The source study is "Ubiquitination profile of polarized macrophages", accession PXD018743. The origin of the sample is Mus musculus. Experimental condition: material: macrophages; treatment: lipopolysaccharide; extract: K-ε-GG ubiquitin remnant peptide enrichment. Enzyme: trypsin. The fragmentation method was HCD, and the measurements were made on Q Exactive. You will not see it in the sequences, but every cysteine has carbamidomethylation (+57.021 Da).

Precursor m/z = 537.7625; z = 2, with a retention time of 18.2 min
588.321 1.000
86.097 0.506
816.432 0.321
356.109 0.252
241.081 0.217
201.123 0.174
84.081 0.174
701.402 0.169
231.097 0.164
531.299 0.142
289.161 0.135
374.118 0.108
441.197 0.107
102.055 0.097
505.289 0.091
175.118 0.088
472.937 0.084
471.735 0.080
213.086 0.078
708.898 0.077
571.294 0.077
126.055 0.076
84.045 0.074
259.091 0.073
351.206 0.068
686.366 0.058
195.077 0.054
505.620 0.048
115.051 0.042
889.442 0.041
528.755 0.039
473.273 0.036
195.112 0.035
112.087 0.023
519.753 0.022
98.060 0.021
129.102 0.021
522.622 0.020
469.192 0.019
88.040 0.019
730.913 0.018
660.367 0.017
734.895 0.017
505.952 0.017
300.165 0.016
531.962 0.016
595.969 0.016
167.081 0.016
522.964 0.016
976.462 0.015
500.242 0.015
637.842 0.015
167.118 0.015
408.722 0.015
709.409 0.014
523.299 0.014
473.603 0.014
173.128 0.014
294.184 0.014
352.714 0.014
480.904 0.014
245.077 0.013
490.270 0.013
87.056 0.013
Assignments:
y1	175.118
y2	289.161
y3	531.299
y4	588.321
y5	701.402
y5(2+)	351.206
y6	816.432
y6(2+)	408.722
b2	259.091
b3	374.118
y4-17	571.294
b2-18	241.081
b3-18	356.109
b4-18	469.192
a1	102.055
a2	231.097
precursor-18(2+)	528.755
int. ED	245.077
int. GK(gg)	300.165
imm. E-18	84.045
imm. L/I	86.097
imm. N	87.056
imm. D	88.040
imm. R-17	112.087
Candidates:
#1 EEDIGK(gg)NR (99%)
Calculated monoisotopic mass: 1073.5102 Da; Matched intensity: 69%; Backbone bonds with an ion: 6 of 7; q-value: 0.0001; Measured neutral mass: 1073.510 Da